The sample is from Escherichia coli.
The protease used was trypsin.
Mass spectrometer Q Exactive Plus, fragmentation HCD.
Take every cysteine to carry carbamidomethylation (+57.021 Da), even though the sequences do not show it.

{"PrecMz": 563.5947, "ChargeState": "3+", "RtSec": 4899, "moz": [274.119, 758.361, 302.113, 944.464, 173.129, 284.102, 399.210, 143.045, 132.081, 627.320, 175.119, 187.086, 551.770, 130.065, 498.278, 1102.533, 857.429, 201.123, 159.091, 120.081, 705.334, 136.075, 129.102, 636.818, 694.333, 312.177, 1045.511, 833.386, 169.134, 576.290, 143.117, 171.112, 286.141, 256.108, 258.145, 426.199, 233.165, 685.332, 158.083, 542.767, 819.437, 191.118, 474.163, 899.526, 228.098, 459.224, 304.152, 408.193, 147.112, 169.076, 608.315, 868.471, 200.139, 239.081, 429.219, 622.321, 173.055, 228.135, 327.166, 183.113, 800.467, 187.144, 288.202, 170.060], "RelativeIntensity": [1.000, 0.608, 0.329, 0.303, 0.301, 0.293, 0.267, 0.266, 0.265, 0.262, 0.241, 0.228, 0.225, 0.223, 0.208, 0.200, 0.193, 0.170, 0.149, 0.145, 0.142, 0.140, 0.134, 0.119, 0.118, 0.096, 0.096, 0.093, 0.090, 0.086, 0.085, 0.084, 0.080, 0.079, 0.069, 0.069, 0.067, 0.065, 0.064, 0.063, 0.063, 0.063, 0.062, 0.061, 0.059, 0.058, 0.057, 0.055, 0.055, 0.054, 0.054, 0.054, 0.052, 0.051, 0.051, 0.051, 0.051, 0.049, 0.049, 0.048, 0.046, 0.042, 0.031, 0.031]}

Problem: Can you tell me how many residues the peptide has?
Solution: Peptide length = 15 residues.

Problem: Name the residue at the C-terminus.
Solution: R, arginine.

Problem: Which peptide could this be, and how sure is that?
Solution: {"DWN[Deamidated]GLGTSVMEVSHR": "98%"}

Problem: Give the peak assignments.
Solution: {"int(GL-CO)": 143.117, "W immonium": 159.091, "int(GL)": 171.112, "int(N[Deamidated]G)": 173.055, "y1+": 175.119, "int(GLG)": 228.135, "a2+": 274.119, "b2-H2O+": 284.102, "int(N[Deamidated]GL)": 286.141, "b2+": 302.113, "y2+": 312.177, "y3+": 399.210, "y7++": 429.219, "int(VMEV)": 459.224, "b4+": 474.163, "y4+": 498.278, "y10-H2O++": 542.767, "y10++": 551.770, "y11++": 608.315, "y5+": 627.320, "y12++": 636.818, "y13-H2O++": 685.332, "y13++": 694.333, "y6+": 758.361, "y7+": 857.429, "y8+": 944.464, "y9+": 1045.511, "y10+": 1102.533}

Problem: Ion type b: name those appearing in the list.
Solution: b2 and b4.

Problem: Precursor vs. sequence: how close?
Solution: By calculation the m/z is 563.5947, which means an error of -0.1 ppm.

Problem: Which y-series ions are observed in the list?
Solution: y1, y2, y3, y4, y5, y6, y7, y8, y9, y10, y11, y12 and y13.